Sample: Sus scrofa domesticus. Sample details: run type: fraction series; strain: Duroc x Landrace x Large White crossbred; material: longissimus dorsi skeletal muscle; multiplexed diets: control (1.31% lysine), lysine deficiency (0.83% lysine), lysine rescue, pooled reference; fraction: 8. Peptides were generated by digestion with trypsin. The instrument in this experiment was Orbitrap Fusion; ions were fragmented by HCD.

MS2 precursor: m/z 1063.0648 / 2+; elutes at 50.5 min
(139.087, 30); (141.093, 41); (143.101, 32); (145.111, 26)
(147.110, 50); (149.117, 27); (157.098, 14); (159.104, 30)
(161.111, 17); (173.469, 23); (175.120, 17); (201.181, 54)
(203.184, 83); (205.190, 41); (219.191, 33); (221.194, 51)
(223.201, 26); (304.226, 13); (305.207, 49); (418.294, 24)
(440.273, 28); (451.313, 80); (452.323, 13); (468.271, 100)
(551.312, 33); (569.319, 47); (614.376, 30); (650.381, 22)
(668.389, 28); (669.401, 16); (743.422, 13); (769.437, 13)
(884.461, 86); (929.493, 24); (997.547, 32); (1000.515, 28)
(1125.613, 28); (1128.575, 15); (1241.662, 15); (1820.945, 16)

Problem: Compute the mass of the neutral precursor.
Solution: Taking the proton mass 1.00728 off the m/z and then multiplying by 2 gives 2124.115 Da.

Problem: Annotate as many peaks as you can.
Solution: y1 +K[+304.2054] (451.313) | y2 +Y (614.376) | y3 +E (743.422) | y5 +GE (929.493) | y6 +A (1000.515) | y7 +Q (1128.575) | y8 +L (1241.662) | b1 +[+304.2054]-Y (468.271) | b2 +T (569.319) | b3 +V (668.389) | b4 +T (769.437) | b5 +D (884.461) | b6 +L (997.547) | b7 +Q (1125.613) | b2-18 (551.312) | b3-18 (650.381) | a1 (440.273)

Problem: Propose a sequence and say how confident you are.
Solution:
1. [+304.2054]-YTVTDLQAGEEYK[+304.2054] - 0.99

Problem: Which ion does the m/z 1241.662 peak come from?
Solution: For m/z 1241.662, the assignment is y8: the last 8 residues (LQAGEEYK), charge 1+.

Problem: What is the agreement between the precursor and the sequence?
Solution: A theoretical m/z of 1063.0673 puts the error at -2.3 ppm.